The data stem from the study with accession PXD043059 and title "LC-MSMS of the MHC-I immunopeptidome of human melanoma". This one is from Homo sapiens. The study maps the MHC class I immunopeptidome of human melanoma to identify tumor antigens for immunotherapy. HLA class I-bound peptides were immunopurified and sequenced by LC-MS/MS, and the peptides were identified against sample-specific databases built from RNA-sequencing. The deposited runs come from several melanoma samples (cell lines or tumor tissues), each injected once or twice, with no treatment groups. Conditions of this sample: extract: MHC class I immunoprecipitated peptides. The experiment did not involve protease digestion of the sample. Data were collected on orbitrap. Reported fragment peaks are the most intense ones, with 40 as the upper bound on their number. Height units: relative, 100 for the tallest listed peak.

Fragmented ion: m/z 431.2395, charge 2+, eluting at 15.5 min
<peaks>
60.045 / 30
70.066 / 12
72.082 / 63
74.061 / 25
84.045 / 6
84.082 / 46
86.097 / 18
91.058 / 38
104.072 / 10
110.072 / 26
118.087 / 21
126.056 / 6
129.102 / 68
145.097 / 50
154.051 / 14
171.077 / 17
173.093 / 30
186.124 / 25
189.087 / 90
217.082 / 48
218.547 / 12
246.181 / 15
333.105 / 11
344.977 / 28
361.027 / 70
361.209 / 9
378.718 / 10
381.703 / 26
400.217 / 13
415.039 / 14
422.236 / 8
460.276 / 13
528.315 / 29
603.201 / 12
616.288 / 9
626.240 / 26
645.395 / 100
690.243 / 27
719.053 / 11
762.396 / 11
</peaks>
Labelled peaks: 645.395 [y6], 189.087 [a2], 72.082 [Imm-V], 217.082 [b2], 84.082 [Imm-K-NH3], 60.045 [a1], 118.087 [y1], 246.181 [y2], 460.276 [y4], 400.217 [GKVD internal], 378.718 [y7-H2O^2], 361.209 [y3], 616.288 [b6], 422.236 [precursor-H2O^2], 84.045 [Imm-E-H2O]
Peptide: SEGKVDKV
Reliability: 99%
Molecular formula: C36H64N10O14 | Monoisotopic mass: 860.4603 Da | Mass error: +4.8 ppm | Matched intensity: 44% | Bond coverage: 5 of 7 | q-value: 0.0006